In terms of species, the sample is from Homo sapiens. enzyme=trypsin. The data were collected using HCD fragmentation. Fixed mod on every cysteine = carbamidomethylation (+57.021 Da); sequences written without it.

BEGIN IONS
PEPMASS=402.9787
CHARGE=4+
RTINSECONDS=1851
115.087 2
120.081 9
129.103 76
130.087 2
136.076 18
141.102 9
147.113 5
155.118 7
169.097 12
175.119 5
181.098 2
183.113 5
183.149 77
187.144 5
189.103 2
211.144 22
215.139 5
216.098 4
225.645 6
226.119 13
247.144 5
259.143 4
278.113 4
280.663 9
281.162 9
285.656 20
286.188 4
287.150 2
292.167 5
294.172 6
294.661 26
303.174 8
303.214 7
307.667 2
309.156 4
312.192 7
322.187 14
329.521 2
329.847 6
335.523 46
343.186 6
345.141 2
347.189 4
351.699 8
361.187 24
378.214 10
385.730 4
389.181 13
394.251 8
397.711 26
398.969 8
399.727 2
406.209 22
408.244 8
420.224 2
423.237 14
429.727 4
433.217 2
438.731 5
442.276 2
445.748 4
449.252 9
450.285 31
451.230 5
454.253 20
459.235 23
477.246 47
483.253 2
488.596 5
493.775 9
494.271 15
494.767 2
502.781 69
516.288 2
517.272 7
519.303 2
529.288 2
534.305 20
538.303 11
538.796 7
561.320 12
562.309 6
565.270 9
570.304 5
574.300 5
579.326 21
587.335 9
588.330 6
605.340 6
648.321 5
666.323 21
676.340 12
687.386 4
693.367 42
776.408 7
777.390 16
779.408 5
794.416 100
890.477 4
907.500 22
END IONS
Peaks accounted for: y1 +K = 147.11; y2 +R = 303.21; y3 +F = 450.29; y3²⁺ = 225.65; y4 +E = 579.33; y5 +N = 693.37; y5²⁺ = 347.19; y6 +T = 794.42; y6²⁺ = 397.71; y7 +I = 907.50; y7²⁺ = 454.25; y8²⁺ +P = 502.78; y8³⁺ = 335.52; y9²⁺ +A = 538.30; y13³⁺ = 494.27; b4 = 406.21; b5 +K = 534.31; b6 +A = 605.34; b6²⁺ = 303.17; b7²⁺ +P = 351.70; b8²⁺ +I = 408.24; y1-H2O = 129.10; y1-NH3 = 130.09; y2-NH3 = 286.19; y4-H2O = 561.32; y4-H2O²⁺ = 281.16; y5-NH3 = 676.34; y6-H2O = 776.41; y6-NH3 = 777.39; y7-NH3 = 890.48; y8-H2O²⁺ = 493.78; y9-H2O²⁺ = 529.29; b2-NH3 = 169.10; b3-NH3 = 226.12; b4-NH3 = 389.18; b5-H2O = 516.29; b5-NH3 = 517.27; b5-NH3²⁺ = 259.14; b6-H2O = 587.34; b6-H2O²⁺ = 294.17; b6-NH3²⁺ = 294.66; b7-NH3²⁺ = 343.19; b8-NH3²⁺ = 399.73; a4 = 378.21; internal PI-CO = 183.15; internal IT-CO = 187.14; internal PI = 211.14; internal IT = 215.14; internal TN = 216.10; internal GGY = 278.11; internal YK = 292.17; internal PIT = 312.19; internal TNE = 345.14; internal GYKA = 420.22; internal EFR = 433.22; F immonium = 120.08; Y immonium = 136.08
Shortlist: {"KGGYKAPITNEFRK": 0.99}
Molecular formula: C73H117N21O20; Calculated mass: 1607.8784 Da; Precursor mass error: +4.5 ppm; Share of listed intensity explained: 73%; Observed mass: 1607.886 Da; Residues whose order the peaks leave open: G2-Y4